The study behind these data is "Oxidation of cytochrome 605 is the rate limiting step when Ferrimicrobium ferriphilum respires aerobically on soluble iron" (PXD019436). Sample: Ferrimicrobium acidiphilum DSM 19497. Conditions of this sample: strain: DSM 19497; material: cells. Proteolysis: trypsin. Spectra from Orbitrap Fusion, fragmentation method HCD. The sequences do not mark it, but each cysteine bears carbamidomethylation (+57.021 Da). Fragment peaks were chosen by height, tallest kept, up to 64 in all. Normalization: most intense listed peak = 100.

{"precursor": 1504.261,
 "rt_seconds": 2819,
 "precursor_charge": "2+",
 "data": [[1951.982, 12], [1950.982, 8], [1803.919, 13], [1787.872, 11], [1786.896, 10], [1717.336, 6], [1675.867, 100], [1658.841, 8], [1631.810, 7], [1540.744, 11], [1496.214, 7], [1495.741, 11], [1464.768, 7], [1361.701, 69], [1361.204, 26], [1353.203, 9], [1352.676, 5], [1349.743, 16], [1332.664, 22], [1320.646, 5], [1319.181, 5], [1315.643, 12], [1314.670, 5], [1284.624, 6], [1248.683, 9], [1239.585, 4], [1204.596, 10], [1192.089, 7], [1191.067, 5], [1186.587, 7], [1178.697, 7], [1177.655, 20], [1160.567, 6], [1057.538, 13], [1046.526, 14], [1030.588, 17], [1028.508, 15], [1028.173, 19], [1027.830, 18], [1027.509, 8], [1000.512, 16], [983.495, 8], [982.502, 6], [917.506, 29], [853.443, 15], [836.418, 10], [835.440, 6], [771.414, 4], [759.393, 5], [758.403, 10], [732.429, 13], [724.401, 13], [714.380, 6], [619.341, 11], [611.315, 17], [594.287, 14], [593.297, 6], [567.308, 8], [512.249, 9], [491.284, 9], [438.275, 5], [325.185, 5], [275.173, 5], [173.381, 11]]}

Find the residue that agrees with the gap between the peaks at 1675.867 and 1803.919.
The spacing of 128.052 matches glutamine (Q), whose residue mass is 128.059.

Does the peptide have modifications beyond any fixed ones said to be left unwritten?
No, none to report.

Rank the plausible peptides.
ATNPGAVLEFGFQPNDTAFLGQLQSSGIK [high, 99%]

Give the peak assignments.
325.185 is internal PGAV, 438.275 is internal PGAVL, 491.284 is y5, 512.249 is b6, 593.297 is b7-18, 594.287 is b7-17, 611.315 is b7, 619.341 is y6, 724.401 is b8, 732.429 is y7, 835.440 is b9-18, 836.418 is b9-17, 853.443 is b9, 917.506 is y9, 982.502 is b10-18, 983.495 is b10-17, 1000.512 is b10, 1030.588 is y10, 1057.538 is b11, 1177.655 is y11, 1186.587 is b12-18, 1204.596 is b12, 1248.683 is y12, 1314.670 is b13-18, 1315.643 is b13-17, 1332.664 is b13, 1349.743 is y13, 1352.676 is y26-17^2+, 1361.204 is y26^2+, 1361.701 is y26^2+ M+1, 1464.768 is y14, 1495.741 is precursor-17^2+, 1658.841 is y16-17, 1675.867 is y16, 1786.896 is y17-17, 1803.919 is y17, 1950.982 is y18, 1951.982 is y18 M+1

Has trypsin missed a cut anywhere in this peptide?
None were missed.

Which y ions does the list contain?
y5, y6, y7, y9, y10, y11, y12, y13, y14, y16, y17, y18 and y26.